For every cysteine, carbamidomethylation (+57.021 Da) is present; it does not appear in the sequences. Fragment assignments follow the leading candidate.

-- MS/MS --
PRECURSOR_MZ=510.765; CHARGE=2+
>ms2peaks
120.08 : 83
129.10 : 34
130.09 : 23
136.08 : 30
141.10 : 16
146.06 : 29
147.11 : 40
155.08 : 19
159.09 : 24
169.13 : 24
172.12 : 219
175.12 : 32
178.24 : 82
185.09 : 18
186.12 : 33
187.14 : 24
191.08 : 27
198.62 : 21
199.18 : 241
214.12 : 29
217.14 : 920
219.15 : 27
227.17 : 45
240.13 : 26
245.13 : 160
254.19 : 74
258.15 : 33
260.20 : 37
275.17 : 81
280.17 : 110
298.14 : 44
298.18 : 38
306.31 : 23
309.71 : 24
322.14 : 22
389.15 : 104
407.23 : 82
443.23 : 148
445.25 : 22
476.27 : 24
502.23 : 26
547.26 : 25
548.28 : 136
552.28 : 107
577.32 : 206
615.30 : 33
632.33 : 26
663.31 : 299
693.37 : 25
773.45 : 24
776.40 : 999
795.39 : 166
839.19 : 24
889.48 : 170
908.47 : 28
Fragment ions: 147.11 y1; 275.17 y2; 548.28 y4; 663.31 y5; 776.40 y6; 889.48 y7; 445.25 y7^2; 245.13 b2; 129.10 y1-H2O; 130.09 y1-NH3; 258.15 y2-NH3; 217.14 a2; 199.18 internal-II-CO; 227.17 internal-II; 389.15 internal-IDC; 502.23 internal-IIDC
Top hit: MIIDCLQK, 99%
Molecular formula: C43H77N11O13S2
Theoretical neutral mass: 1019.5144 Da
Matched intensity: 62%
Bonds covered: 6 of 7
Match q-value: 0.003
Protein: non-specific serine/threonine protein kinase (LOC113493921, A0A7E5VHF7)
Position in protein: 390-397
Precursor neutral mass: 1019.515 Da
Order not shown by the fragments: C5-L6

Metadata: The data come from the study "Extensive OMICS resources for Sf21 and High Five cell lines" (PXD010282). The study covers Spodoptera frugiperda and Trichoplusia ni. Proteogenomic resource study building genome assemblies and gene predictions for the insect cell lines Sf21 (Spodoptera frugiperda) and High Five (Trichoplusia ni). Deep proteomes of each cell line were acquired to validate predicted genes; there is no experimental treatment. The sample: strain: High Five; material: cells; extract: tryptic peptides, high pH reversed-phase prefractionated; method: MaxQuant Andromeda peak list, HCD FTMS. The sample was digested using trypsin. Where isotope peaks gave a fragment's charge, it was converted to its singly charged m/z.